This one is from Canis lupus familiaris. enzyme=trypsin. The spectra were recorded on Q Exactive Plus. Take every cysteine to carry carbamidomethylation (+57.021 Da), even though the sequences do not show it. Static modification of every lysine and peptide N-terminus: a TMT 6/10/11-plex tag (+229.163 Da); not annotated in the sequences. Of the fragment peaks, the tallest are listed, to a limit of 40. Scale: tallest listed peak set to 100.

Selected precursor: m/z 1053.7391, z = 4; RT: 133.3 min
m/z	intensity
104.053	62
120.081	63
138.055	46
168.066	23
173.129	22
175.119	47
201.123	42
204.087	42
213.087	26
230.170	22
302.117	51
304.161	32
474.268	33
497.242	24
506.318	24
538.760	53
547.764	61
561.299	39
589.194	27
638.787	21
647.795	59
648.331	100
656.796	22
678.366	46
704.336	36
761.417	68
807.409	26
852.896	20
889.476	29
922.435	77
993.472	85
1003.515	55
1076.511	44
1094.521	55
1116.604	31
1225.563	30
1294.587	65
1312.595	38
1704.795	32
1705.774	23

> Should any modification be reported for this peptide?
No reportable modification.

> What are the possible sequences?
YLGDEDATMSILDISMMTGFSPDTCDLNQLSSGIER [99%]

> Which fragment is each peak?
175.119 y1; 304.161 y2; 474.268 y4; 561.299 y5; 648.331 y6; 761.417 y7; 889.476 y8; 1003.515 y9; 1116.604 y10; 1704.795 y15; 852.896 y15^2; 506.318 b2; 678.366 b4; 807.409 b5; 922.435 b6; 993.472 b7; 1094.521 b8; 1225.563 b9; 1312.595 b10; 1076.511 b8-18; 1294.587 b10-18; 173.129 internal-SI-28; 201.123 internal-SI; 213.087 internal-PD; 589.194 internal-PDTCD; 104.053 immonium M; 120.081 immonium F; 230.170 whole tag

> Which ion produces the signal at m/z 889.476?
m/z 889.476 is y8: the last 8 residues (QLSSGIER), charge 1+.

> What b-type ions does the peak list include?
b2, b4, b5, b6, b7, b8, b9 and b10.

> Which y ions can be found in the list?
y1, y2, y4, y5, y6, y7, y8, y9, y10 and y15.

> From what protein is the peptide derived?
Complement C3 (C3, A0A8C0NYP3), residues 1442 to 1477.